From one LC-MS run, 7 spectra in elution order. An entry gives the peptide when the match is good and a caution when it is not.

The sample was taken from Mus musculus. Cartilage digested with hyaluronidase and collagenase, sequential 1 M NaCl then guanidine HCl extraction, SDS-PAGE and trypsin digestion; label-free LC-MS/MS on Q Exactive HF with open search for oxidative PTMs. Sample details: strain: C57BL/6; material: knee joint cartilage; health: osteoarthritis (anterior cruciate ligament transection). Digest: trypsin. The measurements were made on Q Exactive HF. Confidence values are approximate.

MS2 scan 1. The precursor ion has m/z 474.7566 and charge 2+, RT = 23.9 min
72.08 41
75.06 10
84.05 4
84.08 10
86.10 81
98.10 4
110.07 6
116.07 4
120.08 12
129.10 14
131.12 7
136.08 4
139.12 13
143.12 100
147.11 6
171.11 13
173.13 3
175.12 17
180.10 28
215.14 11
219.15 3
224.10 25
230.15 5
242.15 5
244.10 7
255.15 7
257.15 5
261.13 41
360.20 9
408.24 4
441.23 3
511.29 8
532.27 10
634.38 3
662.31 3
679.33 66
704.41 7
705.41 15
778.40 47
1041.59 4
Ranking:
1) GIVFH(cam)YR	0.55
2) none of these	0.45
Peak assignments: 72.08 -> Imm-V, 86.10 -> Imm-L/I, 110.07 -> Imm-H, 120.08 -> Imm-F, 136.08 -> Imm-Y, 143.12 -> a2, 171.11 -> b2, 175.12 -> y1, 441.23 -> int VFH(cam), 532.27 -> y3, 662.31 -> y4-NH3, 679.33 -> y4, 778.40 -> y5

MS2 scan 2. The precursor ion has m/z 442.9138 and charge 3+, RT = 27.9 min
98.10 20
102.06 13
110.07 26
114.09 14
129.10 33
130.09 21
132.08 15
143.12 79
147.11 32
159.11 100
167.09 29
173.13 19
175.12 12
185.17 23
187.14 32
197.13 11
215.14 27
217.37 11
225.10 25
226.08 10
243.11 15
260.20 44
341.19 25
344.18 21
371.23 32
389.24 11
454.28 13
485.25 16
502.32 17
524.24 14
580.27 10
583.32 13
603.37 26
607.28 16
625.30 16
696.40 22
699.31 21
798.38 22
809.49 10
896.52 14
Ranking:
1) (cam)-LSHETVTIELK	0.60
2) LSH(cam)ETVTIELK	0.10
3) none of these	0.30
Same sequence; the site is what is uncertain.
Peak assignments for the leading candidate: 102.06 -> Imm-E, 110.07 -> Imm-H, 129.10 -> y1-H2O, 130.09 -> y1-NH3, 143.12 -> a1, 147.11 -> y1, 260.20 -> y2, 344.18 -> int TIE, 371.23 -> y3-H2O, 389.24 -> y3, 502.32 -> y4, 524.24 -> b4, 603.37 -> y5, 607.28 -> b5-H2O, 625.30 -> b5

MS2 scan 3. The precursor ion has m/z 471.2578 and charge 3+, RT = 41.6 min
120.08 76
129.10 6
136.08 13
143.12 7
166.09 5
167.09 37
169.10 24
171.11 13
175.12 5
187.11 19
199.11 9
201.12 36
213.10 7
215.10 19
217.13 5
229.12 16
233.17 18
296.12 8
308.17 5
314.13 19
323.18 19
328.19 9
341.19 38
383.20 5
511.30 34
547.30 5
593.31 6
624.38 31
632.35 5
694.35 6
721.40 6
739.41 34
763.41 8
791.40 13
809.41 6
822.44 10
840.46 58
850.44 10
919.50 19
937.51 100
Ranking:
1) VDLFPTDIGLH(cam)K	0.70
2) none of these	0.30
Peak assignments: 120.08 -> Imm-F, 129.10 -> y1-H2O, 143.12 -> int IG-CO, 171.11 -> int IG, 187.11 -> a2, 199.11 -> int PT, 201.12 -> int DL-CO, 215.10 -> b2, 229.12 -> int DL, 296.12 -> int PTD-H2O, 308.17 -> int LH(cam), 314.13 -> int PTD, 323.18 -> y2-H2O, 328.19 -> b3, 341.19 -> y2, 511.30 -> y4, 624.38 -> y5, 721.40 -> y6-H2O, 739.41 -> y6, 822.44 -> y7-H2O, 840.46 -> y7, 919.50 -> y8-H2O, 937.51 -> y8

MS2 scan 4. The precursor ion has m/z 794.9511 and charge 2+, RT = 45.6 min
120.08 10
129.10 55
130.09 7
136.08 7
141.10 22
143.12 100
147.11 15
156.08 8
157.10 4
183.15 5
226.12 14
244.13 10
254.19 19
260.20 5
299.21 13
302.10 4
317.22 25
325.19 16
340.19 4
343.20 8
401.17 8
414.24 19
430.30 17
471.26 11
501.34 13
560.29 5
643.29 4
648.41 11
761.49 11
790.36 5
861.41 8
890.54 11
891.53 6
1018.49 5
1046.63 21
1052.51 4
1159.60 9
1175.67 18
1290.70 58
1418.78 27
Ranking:
1) (cam)-LKDEGVELFAIGIK	0.75
2) none of these	0.25
Peak assignments: 120.08 -> Imm-F, 129.10 -> y1-H2O, 130.09 -> y1-NH3, 143.12 -> a1, 147.11 -> y1, 157.10 -> int GV, 244.13 -> int KD, 260.20 -> y2, 299.21 -> b2, 302.10 -> int DEG, 317.22 -> y3, 401.17 -> int DEGV, 414.24 -> b3, 430.30 -> y4, 471.26 -> b8^2, 501.34 -> y5, 648.41 -> y6, 761.49 -> y7, 890.54 -> y8, 1046.63 -> y10, 1159.60 -> b10, 1175.67 -> y11, 1290.70 -> y12

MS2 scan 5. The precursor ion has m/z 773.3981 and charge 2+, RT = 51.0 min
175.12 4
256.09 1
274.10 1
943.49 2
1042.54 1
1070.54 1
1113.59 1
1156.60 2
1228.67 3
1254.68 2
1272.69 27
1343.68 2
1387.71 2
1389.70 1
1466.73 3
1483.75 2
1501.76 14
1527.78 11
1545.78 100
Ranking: no confident match

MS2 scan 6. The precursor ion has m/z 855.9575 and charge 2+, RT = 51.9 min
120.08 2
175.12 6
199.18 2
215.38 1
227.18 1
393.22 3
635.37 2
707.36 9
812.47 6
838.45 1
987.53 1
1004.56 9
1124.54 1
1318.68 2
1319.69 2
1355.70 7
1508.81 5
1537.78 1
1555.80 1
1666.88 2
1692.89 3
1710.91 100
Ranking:
1) LLETIDQLQLEFAR and a sodium ion in place of a proton (+21.982 Da), position not fixed by the fragments	0.40
2) none of these	0.60
Peak assignments: 120.08 -> Imm-F, 175.12 -> y1, 199.18 -> a2, 227.18 -> b2, 393.22 -> y3, 707.36 -> b6, 987.53 -> y8-NH3, 1004.56 -> y8, 1124.54 -> y9-NH3, 1318.68 -> b11, 1319.69 -> b11 M+1, 1355.70 -> y11, 1710.91 -> precursor

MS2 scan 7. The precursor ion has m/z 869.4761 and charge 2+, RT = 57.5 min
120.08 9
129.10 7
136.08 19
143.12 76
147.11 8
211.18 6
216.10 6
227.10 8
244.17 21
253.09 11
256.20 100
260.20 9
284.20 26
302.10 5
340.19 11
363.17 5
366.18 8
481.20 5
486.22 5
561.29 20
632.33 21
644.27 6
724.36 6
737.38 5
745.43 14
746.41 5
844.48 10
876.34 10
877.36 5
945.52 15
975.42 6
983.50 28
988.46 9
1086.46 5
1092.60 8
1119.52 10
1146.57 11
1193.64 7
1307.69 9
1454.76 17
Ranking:
1) (cam)-LLFNTFTVLAGEDLK	0.65
2) none of these	0.35
Peak assignments: 120.08 -> Imm-F, 129.10 -> y1-H2O, 143.12 -> a1, 147.11 -> y1, 216.10 -> int NT, 256.20 -> a2, 260.20 -> y2, 284.20 -> b2, 302.10 -> int GED, 363.17 -> int FNT, 561.29 -> y5, 632.33 -> y6, 844.48 -> y8, 945.52 -> y9, 1092.60 -> y10, 1193.64 -> y11, 1307.69 -> y12, 1454.76 -> y13